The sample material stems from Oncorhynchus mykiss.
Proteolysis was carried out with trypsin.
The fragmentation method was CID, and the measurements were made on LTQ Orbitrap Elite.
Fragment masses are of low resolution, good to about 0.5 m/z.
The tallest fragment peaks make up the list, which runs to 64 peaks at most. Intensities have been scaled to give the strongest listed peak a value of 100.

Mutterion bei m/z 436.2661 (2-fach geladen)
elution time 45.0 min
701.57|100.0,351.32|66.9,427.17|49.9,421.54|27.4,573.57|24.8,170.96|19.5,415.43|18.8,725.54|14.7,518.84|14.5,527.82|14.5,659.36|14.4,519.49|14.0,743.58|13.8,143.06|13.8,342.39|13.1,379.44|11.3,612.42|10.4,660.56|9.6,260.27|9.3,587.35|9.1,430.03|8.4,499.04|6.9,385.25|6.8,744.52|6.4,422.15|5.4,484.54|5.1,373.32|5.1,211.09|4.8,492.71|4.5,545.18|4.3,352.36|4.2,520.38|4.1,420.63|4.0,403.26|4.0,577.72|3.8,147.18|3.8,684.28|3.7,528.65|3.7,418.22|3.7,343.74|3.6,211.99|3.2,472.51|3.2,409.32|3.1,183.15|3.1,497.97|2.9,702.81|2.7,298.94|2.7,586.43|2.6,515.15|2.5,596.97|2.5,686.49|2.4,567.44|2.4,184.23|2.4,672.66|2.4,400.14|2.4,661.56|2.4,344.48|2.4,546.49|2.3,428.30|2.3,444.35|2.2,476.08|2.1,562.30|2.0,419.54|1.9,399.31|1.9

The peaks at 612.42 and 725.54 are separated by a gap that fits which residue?
Difference 113.12, in line with leucine or isoleucine (L/I) (residue mass 113.08).

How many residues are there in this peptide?
8 residues.

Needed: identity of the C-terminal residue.
Lysine, written K.

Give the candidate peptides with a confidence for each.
{"GIQEALLK": "firm, 99%"}

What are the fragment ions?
{"143.06": "a2", "147.18": "y1", "170.96": "b2", "260.27": "y2", "342.39": "y6-H2O²⁺", "351.32": "y6²⁺", "373.32": "y3", "427.17": "parent-H2O²⁺", "444.35": "y4", "573.57": "y5", "612.42": "b6", "701.57": "y6", "725.54": "b7"}

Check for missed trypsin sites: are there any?
None were missed.

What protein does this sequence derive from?
Vitellogenin (vtg1, Q92093), residues 686 to 693; the same sequence is also encoded elsewhere (other genes: 42).

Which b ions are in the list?
b2, b6 and b7.